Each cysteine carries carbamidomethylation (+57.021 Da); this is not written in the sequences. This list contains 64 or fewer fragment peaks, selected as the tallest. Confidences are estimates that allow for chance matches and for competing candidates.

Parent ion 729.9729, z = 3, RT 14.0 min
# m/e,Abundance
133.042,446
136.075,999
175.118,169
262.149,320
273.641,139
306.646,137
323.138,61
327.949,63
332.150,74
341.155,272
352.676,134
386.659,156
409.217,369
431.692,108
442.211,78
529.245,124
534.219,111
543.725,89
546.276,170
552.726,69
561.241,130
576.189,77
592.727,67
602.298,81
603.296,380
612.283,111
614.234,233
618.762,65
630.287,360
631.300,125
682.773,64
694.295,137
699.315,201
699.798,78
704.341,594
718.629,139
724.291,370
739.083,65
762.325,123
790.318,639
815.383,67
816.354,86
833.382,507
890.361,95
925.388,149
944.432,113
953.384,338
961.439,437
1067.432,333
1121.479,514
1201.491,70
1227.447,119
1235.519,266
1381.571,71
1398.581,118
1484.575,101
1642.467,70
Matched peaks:
mz,ion
175.118,y1
262.149,y2
409.217,y3
546.276,y4
273.641,y4^2
603.296,y5
704.341,y6
352.676,y6^2
833.382,y7
961.439,y8
1121.479,y9
561.241,y9^2
1235.519,y10
1398.581,y11
699.798,y11^2
442.211,b6
529.245,b7
630.287,b8
790.318,b9
953.384,b10
1067.432,b11
534.219,b11^2
1227.447,b12
614.234,b12^2
1484.575,b14
890.361,b17^2
815.383,y7-18
816.354,y7-17
944.432,y8-17
552.726,y9-17^2
1381.571,y11-17
612.283,b8-18
306.646,b8-18^2
386.659,b9-18^2
602.298,a8
762.325,a9
925.388,a10
724.291,parent-17^3
133.042,immonium C(cam)
136.075,immonium Y
Proposed peptide: RGGGGGSTCYNCQETGHFSR (0.99)
Monoisotopic mass: 2186.8970 Da | Matched intensity: 85% | Backbone bonds with an ion: 14 of 19 | Protein's organism: Caenorhabditis elegans | Residues the ladder does not order: R1-G6

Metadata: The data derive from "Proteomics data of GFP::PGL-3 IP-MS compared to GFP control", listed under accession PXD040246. The material is from Caenorhabditis elegans. Sample conditions: material: embryos; treatment: heat stress (26 °C); extract: GFP-Trap immunoprecipitation. The proteins were cleaved with trypsin. Data were collected with HCD fragmentation on Orbitrap Exploris 480.